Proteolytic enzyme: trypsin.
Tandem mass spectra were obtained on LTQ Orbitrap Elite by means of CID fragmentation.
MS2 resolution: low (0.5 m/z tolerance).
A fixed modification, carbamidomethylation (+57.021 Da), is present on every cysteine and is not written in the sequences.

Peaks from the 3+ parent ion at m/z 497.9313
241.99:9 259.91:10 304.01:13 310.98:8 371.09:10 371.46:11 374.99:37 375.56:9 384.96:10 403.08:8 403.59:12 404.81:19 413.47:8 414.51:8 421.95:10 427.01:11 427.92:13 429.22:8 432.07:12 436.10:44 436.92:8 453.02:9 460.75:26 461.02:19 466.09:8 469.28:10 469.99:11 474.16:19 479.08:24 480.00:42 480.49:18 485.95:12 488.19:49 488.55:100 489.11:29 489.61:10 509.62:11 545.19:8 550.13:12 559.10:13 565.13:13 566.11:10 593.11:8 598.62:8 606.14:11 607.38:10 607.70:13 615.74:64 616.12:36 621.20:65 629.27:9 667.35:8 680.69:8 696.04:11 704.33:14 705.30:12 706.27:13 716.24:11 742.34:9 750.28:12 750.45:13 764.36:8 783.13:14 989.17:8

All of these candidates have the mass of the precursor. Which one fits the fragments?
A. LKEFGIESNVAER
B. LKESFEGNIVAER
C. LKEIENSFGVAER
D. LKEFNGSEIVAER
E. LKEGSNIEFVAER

Answer: E (LKEGSNIEFVAER).

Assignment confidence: firm
Assigned peaks: b_2 at 241.99, y_2 at 304.01, b_3 at 371.09, y_3 at 374.99, y_6++ at 375.56, y_7++ at 432.07, b_8++ at 436.10, y_4 at 474.16, b_9++ at 509.62, b_10-H2O++ at 550.13, b_10++ at 559.10, y_5 at 621.20, b_6 at 629.27, y_12-H2O++ at 680.69, b_7 at 742.34, y_6 at 750.28